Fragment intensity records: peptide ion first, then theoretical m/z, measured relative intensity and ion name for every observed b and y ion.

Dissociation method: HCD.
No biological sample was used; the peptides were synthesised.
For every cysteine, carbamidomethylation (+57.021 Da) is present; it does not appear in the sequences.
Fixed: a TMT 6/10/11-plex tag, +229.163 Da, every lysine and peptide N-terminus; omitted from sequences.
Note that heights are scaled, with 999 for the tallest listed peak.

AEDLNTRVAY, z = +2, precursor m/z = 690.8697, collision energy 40
182.081 (170) "y1", 253.118 (100) "y2", 301.207 (200) "b1", 352.187 (10) "y3", 430.250 (190) "b2", 476.248 (10) "y8^2", 508.288 (60) "y4", 515.280 (330) "b7^2",
545.277 (999) "b3", 564.814 (50) "b8^2", 600.333 (50) "b9^2", 609.336 (569) "y5", 658.361 (410) "b4", 723.378 (50) "y6", 772.404 (430) "b5", 836.462 (539) "y7",
873.452 (140) "b6", 951.489 (140) "y8", 1080.532 (80) "y9"

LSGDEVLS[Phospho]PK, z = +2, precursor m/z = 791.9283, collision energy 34
343.254 (250) "b1", 376.276 (220) "y1", 430.286 (90) "b2", 473.328 (999) "y2", 487.308 (30) "b3", 602.335 (410) "b4", 731.377 (360) "b5", 830.446 (250) "b6",
943.530 (110) "b7"

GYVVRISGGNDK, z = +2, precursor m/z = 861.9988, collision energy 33
287.192 (30) "b1", 376.276 (999) "y1", 450.255 (60) "b2", 491.303 (40) "y2", 538.307 (40) "y8^2", 549.323 (60) "b3", 605.346 (30) "y3", 648.392 (50) "b4",
662.367 (40) "y4", 674.365 (420) "b11^2", 719.389 (80) "y5", 804.493 (70) "b5", 806.421 (100) "y6", 919.505 (100) "y7", 1347.722 (480) "b11"

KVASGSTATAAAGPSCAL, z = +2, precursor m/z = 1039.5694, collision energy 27
363.170 (200) "y3", 547.254 (659) "y5", 587.428 (80) "b1", 604.276 (999) "y6", 631.379 (100) "b9^2", 666.898 (280) "b10^2", 675.313 (490) "y7", 686.497 (90) "b2",
702.417 (589) "b11^2", 737.935 (639) "b12^2", 746.350 (300) "y8", 757.534 (80) "b3", 766.446 (599) "b13^2", 817.387 (120) "y9", 858.488 (260) "b15^2", 918.435 (80) "y10",
938.504 (280) "b16^2", 974.022 (460) "b17^2", 988.619 (50) "b6", 1089.667 (70) "b7", 1160.704 (160) "b8", 1261.752 (200) "b9", 1332.789 (320) "b10", 1403.826 (390) "b11",
1474.863 (579) "b12", 1531.884 (260) "b13"

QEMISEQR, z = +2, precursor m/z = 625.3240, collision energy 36
175.119 (509) "y1", 303.178 (999) "y2", 358.229 (300) "b1", 432.220 (40) "y3", 487.271 (539) "b2", 519.252 (120) "y4", 618.312 (819) "b3", 632.336 (120) "y5",
731.396 (649) "b4", 763.377 (370) "y6", 818.428 (539) "b5", 892.419 (420) "y7", 947.471 (689) "b6", 1075.529 (350) "b7"

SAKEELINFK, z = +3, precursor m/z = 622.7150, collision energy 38
317.202 (100) "b1", 373.252 (50) "b3^2", 376.276 (430) "y1", 388.239 (70) "b2", 437.774 (190) "b4^2", 502.295 (999) "b5^2", 523.344 (270) "y2", 558.837 (709) "b6^2",
615.379 (410) "b7^2", 637.387 (649) "y3", 672.400 (390) "b8^2", 739.953 (50) "y8^2", 745.935 (90) "b9^2", 750.471 (280) "y4", 775.471 (90) "y9^2", 863.555 (140) "y5",
874.540 (40) "b4", 992.598 (50) "y6", 1003.582 (80) "b5", 1116.667 (70) "b6", 1121.640 (40) "y7", 1229.751 (50) "b7", 1343.793 (30) "b8"

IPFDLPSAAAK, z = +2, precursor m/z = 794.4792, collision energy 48
343.254 (999) "b1", 376.276 (569) "y1", 440.307 (40) "b2", 447.313 (410) "y2", 518.350 (270) "y3", 587.375 (30) "b3", 589.387 (150) "y4", 676.419 (110) "y5",
702.402 (280) "b4", 773.472 (340) "y6", 815.486 (20) "b5", 886.556 (60) "y7"